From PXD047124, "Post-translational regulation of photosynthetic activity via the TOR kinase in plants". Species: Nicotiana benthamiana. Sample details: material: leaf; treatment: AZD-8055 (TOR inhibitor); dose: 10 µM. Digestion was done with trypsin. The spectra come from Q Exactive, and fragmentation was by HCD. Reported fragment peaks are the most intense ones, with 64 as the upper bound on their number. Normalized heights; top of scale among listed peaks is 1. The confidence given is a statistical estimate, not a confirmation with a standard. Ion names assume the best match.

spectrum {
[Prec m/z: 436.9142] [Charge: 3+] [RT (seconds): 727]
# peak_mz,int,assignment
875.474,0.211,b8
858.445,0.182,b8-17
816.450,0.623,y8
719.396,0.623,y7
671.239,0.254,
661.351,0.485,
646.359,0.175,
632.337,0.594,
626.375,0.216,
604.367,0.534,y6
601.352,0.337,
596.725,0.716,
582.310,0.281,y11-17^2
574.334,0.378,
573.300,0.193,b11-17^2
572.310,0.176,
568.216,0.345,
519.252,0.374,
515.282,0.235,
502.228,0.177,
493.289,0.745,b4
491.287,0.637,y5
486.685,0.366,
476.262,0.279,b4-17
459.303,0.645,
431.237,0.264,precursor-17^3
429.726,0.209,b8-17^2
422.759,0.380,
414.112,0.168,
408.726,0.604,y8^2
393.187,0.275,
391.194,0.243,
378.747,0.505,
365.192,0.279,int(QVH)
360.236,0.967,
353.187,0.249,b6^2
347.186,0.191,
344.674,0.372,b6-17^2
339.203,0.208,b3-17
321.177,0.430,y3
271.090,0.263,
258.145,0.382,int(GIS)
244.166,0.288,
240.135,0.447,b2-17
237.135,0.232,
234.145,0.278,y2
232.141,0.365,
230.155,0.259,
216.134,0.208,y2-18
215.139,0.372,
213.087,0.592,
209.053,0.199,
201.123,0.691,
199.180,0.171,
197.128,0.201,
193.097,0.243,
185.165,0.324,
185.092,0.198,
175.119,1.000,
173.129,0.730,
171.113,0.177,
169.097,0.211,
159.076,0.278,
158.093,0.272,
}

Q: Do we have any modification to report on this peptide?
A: No, nothing to report.

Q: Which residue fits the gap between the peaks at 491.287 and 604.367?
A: Measured gap 113.080 versus residue mass 113.084: a match to leucine or isoleucine (L/I).

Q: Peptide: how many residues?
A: 12 residues.

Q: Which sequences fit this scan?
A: KQVHPDIGISSK (99%)

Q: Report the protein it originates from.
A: Histone H2B (LOC104245889, A0A1U7Y9V8, Nicotiana sylvestris), residues 70 to 81; the same sequence is also encoded elsewhere (other genes: 22).

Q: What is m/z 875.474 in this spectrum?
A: The ion observed at m/z 875.474 is b8. It represents the first 8 residues (KQVHPDIG), charge 1+.

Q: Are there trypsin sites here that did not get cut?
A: The number of missed sites is 1: after K1.